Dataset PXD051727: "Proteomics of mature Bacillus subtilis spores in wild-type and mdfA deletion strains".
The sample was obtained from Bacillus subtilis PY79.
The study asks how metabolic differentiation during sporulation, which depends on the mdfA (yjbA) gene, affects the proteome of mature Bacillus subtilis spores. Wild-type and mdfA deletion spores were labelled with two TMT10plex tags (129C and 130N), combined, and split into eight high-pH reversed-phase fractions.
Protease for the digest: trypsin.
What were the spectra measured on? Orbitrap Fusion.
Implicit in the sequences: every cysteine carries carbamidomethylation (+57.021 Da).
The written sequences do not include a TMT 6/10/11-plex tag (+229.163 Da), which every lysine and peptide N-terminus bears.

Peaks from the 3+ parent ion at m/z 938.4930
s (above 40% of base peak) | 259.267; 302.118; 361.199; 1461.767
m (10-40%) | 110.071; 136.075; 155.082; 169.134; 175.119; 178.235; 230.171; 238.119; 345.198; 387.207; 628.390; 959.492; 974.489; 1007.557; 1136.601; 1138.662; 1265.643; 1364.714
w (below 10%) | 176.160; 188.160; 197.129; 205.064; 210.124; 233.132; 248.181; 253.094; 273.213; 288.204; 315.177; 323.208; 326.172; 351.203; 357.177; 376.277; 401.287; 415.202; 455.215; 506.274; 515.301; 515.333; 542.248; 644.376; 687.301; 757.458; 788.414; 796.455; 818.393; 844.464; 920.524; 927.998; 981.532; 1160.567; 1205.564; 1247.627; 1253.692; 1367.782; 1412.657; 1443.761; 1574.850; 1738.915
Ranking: {"N(deam)GLLTDDMDQLLDFQKPYAR with an M+1 precursor": "85%"}
Elemental formula: C119[13C]8H200N28[15N]2O39S
Calculated mass: 2811.4519 Da
Backbone bonds with an ion: 10 of 19
Organism: Bacillus subtilis
Neutral mass: 2812.457 Da (M+1 peak)
Order not fixed by the main ion series: G2-L3, T5-D6, M8-D9, Q10-L12, F14-K16, P17-A19
Assignments: y1 175.12; y4 506.27; y7 1138.66; y8 1253.69; b1 345.20; b3 515.30; b4 628.39; b6 844.46; b7 959.49; b9 1205.56; Imm-Y 136.08; cleaved tag 230.17